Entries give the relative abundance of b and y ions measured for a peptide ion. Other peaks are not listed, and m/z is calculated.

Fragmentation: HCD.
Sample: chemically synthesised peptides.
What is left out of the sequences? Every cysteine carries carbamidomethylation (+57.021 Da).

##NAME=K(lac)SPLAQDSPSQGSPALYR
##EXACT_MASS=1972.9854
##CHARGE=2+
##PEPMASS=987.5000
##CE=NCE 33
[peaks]
175.119[39] [y1] 288.155[24] [b2] 338.182[8] [y2] 385.208[19] [b3] 498.292[13] [b4]
569.329[9] [b5] 619.356[30] [y5] 763.410[30] [y7] 843.926[25] [y16(2+)] 891.468[9] [y8]
978.500[9] [y9] 1075.553[100] [y10] 1162.585[80] [y11] 1277.612[52] [y12] 1405.671[55] [y13]
1476.708[51] [y14] 1589.792[9] [y15] 1686.845[22] [y16]

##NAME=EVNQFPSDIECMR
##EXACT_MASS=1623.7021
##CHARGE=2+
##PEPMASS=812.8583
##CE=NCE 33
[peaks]
175.119[7] [y1] 229.118[5] [b2] 306.159[2] [y2] 343.161[4] [b3] 466.190[6] [y3]
471.220[6] [b4] 504.218[4] [y8(2+)] 577.752[1] [y9(2+)] 595.233[4] [y4] 618.288[3] [b5]
708.317[15] [y5] 823.344[4] [y6] 910.376[6] [y7] 1007.428[100] [y8] 1154.497[20] [y9]
1282.555[3] [y10] 1396.598[2] [y11]

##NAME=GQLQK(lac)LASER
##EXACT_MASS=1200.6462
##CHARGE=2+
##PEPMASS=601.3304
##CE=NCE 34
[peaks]
175.119[22] [y1] 186.087[98] [b2] 288.161[1] [y5(2+)] 299.171[20] [b3] 304.162[6] [y2]
388.219[3] [y6(2+)] 391.194[35] [y3] 427.230[3] [b4] 452.248[6] [y7(2+)] 462.231[64] [y4]
508.790[3] [y8(2+)] 575.315[79] [y5] 627.346[4] [b5] 775.431[100] [y6] 898.499[1] [b8]
903.489[90] [y7] 1016.573[83] [y8] 1027.542[1] [b9]

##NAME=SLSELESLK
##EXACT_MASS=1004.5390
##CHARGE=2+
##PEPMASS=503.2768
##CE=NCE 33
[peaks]
147.113[8] [y1] 201.123[27] [b2] 260.197[5] [y2] 288.155[3] [b3] 347.229[18] [y3]
417.198[1] [b4] 476.271[11] [y4] 589.356[22] [y5] 659.325[1] [b6] 718.398[13] [y6]
805.430[100] [y7] 918.514[1] [y8]

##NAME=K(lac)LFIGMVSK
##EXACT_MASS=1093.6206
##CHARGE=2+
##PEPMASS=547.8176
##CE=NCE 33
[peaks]
147.113[15] [y1] 234.145[27] [y2] 314.207[30] [b2] 333.213[17] [y3] 461.276[28] [b3]
464.254[5] [y4] 521.275[39] [y5] 634.359[31] [y6] 781.428[100] [y7] 894.512[21] [y8]

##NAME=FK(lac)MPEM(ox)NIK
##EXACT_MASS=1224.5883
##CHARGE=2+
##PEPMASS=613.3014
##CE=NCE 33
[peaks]
147.113[19] [y1] 260.197[6] [y2] 348.192[100] [b2] 374.189[7] [y6(2+)] 374.240[13] [y3]
479.232[14] [b3] 521.275[11] [y4] 539.767[2] [y8(2+)] 650.318[7] [y5] 747.371[91] [y6]
878.411[66] [y7] 1078.527[5] [y8]

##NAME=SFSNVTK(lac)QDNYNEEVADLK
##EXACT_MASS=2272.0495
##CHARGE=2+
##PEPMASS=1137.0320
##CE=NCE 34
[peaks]
147.113[50] [y1] 235.108[100] [b2] 260.197[90] [y2] 322.140[22] [b3] 375.224[46] [y3]
436.183[31] [b4] 446.261[94] [y4] 535.251[69] [b5] 545.329[72] [y5] 636.299[22] [b6]
674.372[46] [y6] 803.415[35] [y7] 836.415[12] [b7] 917.457[50] [y8] 1080.521[28] [y9]
1194.564[46] [y10] 1309.591[76] [y11] 1437.649[67] [y12] 1637.765[32] [y13] 1738.813[51] [y14]

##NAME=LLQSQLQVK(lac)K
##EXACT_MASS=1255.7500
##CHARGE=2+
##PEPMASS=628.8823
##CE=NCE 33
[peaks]
147.113[30] [y1] 227.175[33] [b2] 347.229[58] [y2] 355.234[15] [b3] 442.266[7] [b4]
446.297[42] [y3] 515.798[4] [y8(2+)] 570.325[4] [b5] 574.356[33] [y4] 687.440[37] [y5]
815.499[17] [y6] 902.531[100] [y7] 1030.589[50] [y8] 1143.673[11] [y9]

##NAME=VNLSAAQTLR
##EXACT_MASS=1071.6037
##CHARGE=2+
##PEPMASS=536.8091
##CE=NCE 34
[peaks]
175.119[8] [y1] 214.119[63] [b2] 288.203[3] [y2] 327.203[6] [b3] 373.711[1] [y7(2+)]
389.251[5] [y3] 414.235[1] [b4] 430.253[1] [y8(2+)] 485.272[1] [b5] 517.309[9] [y4]
556.309[1] [b6] 588.346[29] [y5] 659.383[49] [y6] 684.367[1] [b7] 746.416[100] [y7]
785.415[1] [b8] 859.500[60] [y8] 973.543[15] [y9]

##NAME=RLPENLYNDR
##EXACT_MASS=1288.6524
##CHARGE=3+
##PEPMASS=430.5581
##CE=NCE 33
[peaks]
175.119[55] [y1] 184.126[7] [b3(2+)] 248.648[3] [b4(2+)] 270.192[67] [b2] 284.130[4] [y4(2+)]
290.146[11] [y2] 305.669[1] [b5(2+)] 362.211[1] [b6(2+)] 367.245[2] [b3] 404.189[85] [y3]
496.288[66] [b4] 567.252[100] [y4] 567.283[2] [y9(2+)] 610.331[100] [b5] 680.336[17] [y5]
723.415[11] [b6] 794.379[6] [y6]

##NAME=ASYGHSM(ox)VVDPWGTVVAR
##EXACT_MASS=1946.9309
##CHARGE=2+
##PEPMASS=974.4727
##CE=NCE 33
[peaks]
175.119[20] [y1] 246.156[4] [y2] 345.224[4] [y3] 444.293[4] [y4] 516.220[9] [b5]
602.362[5] [y6] 603.252[11] [b6] 750.288[3] [b7] 849.356[5] [b8] 885.494[100] [y8]
1000.521[12] [y9] 1063.451[7] [b10] 1099.589[14] [y10] 1198.658[8] [y11] 1345.693[5] [y12]
1432.725[5] [y13]

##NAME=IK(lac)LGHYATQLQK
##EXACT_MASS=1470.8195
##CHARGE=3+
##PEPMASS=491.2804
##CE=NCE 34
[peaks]
147.113[96] [y1] 275.171[40] [y2] 311.190[28] [b5(2+)] 314.207[75] [b2] 388.255[40] [y3]
392.721[20] [b6(2+)] 427.292[8] [b3] 428.240[22] [b7(2+)] 478.764[16] [b8(2+)] 484.313[8] [b4]
494.764[66] [y8(2+)] 516.314[16] [y4] 523.275[34] [y9(2+)] 542.793[13] [b9(2+)] 579.817[32] [y10(2+)]
617.362[68] [y5] 621.372[73] [b5] 679.875[40] [y11(2+)] 688.399[86] [y6] 784.435[15] [b6]
851.462[100] [y7] 855.472[23] [b7] 956.520[11] [b8] 988.521[9] [y8] 1045.542[35] [y9]
1084.579[33] [b9]

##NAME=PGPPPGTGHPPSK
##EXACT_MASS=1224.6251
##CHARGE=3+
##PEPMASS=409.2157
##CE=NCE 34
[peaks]
147.113[24] [y1] 155.081[84] [b2] 252.134[14] [b3] 331.198[26] [y3] 349.187[23] [b4]
428.250[100] [y4] 439.230[22] [y9(2+)] 487.756[28] [y10(2+)] 780.400[23] [y8] 877.453[32] [y9]
974.505[28] [y10]